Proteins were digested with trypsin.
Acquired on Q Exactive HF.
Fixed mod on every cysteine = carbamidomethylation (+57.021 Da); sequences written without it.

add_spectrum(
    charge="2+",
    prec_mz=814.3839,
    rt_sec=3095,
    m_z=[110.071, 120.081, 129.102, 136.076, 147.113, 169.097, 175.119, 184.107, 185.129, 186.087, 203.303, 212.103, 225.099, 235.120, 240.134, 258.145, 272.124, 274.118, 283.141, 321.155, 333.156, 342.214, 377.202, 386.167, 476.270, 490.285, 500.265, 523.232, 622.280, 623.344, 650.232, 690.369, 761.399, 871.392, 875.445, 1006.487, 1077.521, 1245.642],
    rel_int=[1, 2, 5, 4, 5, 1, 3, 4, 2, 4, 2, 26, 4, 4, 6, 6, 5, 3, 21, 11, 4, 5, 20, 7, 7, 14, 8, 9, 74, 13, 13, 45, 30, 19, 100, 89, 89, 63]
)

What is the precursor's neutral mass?
It comes to 1626.753 Da, via (m/z − 1.00728) × 2.

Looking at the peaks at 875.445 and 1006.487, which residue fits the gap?
The peaks are 131.042 apart, matching methionine (M) with residue mass 131.040.

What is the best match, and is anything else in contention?
[-17.0265]-QDLPNAMNAAEITEK
Certainty: 0.98

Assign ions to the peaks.
129.102 [y1-H2O]; 147.113 [y1]; 184.107 [int. PN-CO]; 186.087 [int. NA]; 212.103 [int. PN]; 258.145 [y2-H2O]; 272.124 [int. AAE]; 283.141 [int. PNA]; 377.202 [y3]; 386.167 [int. NAAE]; 490.285 [y4]; 622.280 [b6]; 690.369 [y6]; 761.399 [y7]; 875.445 [y8]; 1006.487 [y9]; 1077.521 [y10]

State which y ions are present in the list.
y1, y3, y4, y6, y7, y8, y9 and y10.

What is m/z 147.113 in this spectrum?
m/z 147.113, ion y1, the last residue (K), charge 1+.